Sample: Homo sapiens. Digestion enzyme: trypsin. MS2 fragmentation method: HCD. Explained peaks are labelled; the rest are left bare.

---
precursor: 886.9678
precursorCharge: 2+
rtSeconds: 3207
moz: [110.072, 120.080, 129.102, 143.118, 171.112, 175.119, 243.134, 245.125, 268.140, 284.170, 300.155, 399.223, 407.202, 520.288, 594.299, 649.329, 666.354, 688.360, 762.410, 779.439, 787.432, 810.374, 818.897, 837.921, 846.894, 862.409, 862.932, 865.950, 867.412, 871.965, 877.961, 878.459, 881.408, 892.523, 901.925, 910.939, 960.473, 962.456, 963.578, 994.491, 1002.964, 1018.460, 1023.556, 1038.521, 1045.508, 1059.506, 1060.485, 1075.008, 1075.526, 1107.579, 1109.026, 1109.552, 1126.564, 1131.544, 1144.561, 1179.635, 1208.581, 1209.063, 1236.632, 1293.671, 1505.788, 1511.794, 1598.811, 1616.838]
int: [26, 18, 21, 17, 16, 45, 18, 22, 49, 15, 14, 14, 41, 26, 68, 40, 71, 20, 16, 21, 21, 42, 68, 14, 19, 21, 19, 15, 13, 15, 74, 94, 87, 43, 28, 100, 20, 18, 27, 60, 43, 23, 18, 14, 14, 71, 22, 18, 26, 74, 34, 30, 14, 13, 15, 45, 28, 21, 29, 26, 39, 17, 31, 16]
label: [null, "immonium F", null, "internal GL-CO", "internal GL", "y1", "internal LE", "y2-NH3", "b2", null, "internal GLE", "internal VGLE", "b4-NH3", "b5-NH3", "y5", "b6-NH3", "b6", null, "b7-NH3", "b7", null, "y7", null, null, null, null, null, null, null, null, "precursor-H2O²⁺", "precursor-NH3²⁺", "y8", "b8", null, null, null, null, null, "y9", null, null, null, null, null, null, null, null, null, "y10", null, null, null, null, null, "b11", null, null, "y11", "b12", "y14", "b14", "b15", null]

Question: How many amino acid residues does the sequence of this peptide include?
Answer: Peptide length = 16 residues.

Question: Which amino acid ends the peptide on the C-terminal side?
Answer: Arginine (R).

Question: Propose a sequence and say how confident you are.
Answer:
1) [-17.0265]-QRVGLELIASENFASR [99%]

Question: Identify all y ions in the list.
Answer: y1, y5, y7, y8, y9, y10, y11 and y14.

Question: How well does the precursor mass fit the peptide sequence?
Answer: The theoretical m/z is 886.9681, which gives an error of -0.4 ppm.

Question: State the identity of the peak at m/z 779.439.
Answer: Peak at m/z 779.439, assigned b7: the first 7 residues (QRVGLEL), charge 1+.

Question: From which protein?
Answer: Serine hydroxymethyltransferase, cytosolic (SHMT1, P34896), residues 44 to 59.